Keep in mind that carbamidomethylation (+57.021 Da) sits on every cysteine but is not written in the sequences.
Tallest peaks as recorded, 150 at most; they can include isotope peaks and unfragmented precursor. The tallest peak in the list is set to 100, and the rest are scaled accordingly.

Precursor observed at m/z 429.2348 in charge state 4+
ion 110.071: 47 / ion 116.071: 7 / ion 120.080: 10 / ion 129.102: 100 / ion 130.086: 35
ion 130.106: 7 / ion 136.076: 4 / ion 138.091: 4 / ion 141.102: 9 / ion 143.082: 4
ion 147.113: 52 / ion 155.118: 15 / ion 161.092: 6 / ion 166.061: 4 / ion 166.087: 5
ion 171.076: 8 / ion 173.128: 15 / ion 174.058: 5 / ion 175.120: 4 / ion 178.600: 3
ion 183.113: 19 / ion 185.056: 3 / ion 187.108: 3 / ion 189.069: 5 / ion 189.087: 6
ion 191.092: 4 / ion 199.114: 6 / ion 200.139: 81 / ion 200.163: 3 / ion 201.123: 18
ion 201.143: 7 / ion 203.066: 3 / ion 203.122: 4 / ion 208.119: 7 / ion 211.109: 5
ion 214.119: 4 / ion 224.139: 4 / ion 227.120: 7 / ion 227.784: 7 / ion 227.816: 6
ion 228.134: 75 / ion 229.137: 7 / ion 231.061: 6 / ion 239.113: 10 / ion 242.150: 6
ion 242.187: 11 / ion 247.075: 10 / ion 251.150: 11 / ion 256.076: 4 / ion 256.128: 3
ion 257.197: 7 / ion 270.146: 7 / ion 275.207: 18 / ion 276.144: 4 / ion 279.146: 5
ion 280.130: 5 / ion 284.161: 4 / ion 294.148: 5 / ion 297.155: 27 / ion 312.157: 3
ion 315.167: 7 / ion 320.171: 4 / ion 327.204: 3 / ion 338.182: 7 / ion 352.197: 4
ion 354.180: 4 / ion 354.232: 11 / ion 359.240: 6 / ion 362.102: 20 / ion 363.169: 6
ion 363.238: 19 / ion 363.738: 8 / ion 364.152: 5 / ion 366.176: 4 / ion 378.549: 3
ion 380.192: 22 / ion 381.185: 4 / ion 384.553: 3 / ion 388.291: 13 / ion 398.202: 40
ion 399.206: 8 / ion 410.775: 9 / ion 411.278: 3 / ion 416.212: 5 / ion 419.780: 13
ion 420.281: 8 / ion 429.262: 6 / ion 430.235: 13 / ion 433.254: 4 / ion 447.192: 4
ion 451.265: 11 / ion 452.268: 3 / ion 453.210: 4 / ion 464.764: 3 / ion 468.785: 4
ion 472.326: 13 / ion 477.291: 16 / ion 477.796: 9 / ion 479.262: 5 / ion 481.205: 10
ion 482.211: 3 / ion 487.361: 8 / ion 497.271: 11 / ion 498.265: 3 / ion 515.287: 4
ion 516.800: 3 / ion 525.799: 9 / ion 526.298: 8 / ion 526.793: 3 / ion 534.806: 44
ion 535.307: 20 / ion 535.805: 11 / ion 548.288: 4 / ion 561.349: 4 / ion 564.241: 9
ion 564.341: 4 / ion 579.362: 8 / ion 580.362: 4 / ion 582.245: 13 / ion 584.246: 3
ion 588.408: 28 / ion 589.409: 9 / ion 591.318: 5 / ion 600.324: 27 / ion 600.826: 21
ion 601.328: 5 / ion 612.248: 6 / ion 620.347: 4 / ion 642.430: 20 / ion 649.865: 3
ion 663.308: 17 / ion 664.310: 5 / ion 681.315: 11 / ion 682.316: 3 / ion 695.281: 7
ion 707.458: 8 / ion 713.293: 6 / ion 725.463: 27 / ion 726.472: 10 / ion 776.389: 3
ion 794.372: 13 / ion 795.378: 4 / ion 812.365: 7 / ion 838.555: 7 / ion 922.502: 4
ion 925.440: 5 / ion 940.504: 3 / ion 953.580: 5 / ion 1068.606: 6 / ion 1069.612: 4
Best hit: NLSTVMDDIHTVLKK (prob. 0.99)
PTMs: none; Chemical formula: C74H128N20O24S; Explained intensity: 71%; Cleavages seen: 13 of 14; Protein match: Cell division cycle and apoptosis regulator protein 1 (Ccar1, Q8CH18); Protein positions: 1113-1127; Species: Mus musculus
Peak labels: 147.113 = y1, 275.207 = y2, 388.291 = y3, 487.361 = y4, 588.408 = y5, 725.463 = y6, 363.238 = y6^2+, 838.555 = y7, 419.780 = y7^2+, 953.580 = y8, 477.291 = y8^2+, 1068.606 = y9, 534.806 = y9^2+, 600.324 = y10^2+, 649.865 = y11^2+, 228.134 = b2, 315.167 = b3, 416.212 = b4, 515.287 = b5, 129.102 = y1-H2O, 130.086 = y1-NH3, 257.197 = y2-H2O, 707.458 = y6-H2O, 354.232 = y6-H2O^2+, 410.775 = y7-H2O^2+, 468.785 = y8-NH3^2+, 525.799 = y9-H2O^2+, 591.318 = y10-H2O^2+, 211.109 = b2-NH3, 297.155 = b3-H2O, 398.202 = b4-H2O, 497.271 = b5-H2O, 200.139 = a2, 161.092 = ST-CO internal, 171.076 = ST-H2O internal, 173.128 = LS-CO internal, 183.113 = LS-H2O internal, 189.087 = ST internal, 201.123 = LS internal, 203.066 = DD-CO internal, 231.061 = DD internal, 239.113 = HT internal, 242.187 = LK internal, 247.075 = MD internal, 251.150 = IH internal, 320.171 = HTV-H2O internal, 338.182 = HTV internal, 352.197 = IHT internal, 362.102 = MDD internal, 366.176 = DIH internal, 447.192 = TVMD internal, 451.265 = IHTV internal, 481.205 = DDIH internal, 110.071 = imm H, 130.106 = y1-H2O isotope, 201.143 = a2 isotope, 229.137 = b2 isotope, 363.738 = y6^2+ isotope, 399.206 = b4-H2O isotope, 411.278 = y7-H2O^2+ isotope, 420.281 = y7^2+ isotope, 452.268 = IHTV internal isotope, 477.796 = y8^2+ isotope, 482.211 = DDIH internal isotope, 526.298 = y9-H2O^2+ isotope, 535.307 = y9^2+ isotope, 535.805 = y9^2+ 2nd isotope, 589.409 = y5 isotope, 600.826 = y10^2+ isotope, 601.328 = y10^2+ 2nd isotope, 726.472 = y6 isotope, 1069.612 = y9 isotope

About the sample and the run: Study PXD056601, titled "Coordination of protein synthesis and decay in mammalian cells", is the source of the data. Sample source (organism): Mus musculus. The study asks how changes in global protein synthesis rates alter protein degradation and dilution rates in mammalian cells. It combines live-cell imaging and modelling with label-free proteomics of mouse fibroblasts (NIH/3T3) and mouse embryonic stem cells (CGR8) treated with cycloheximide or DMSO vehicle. Proteins were digested with trypsin. Spectra were acquired by HCD fragmentation; the instrument was Orbitrap Exploris 480.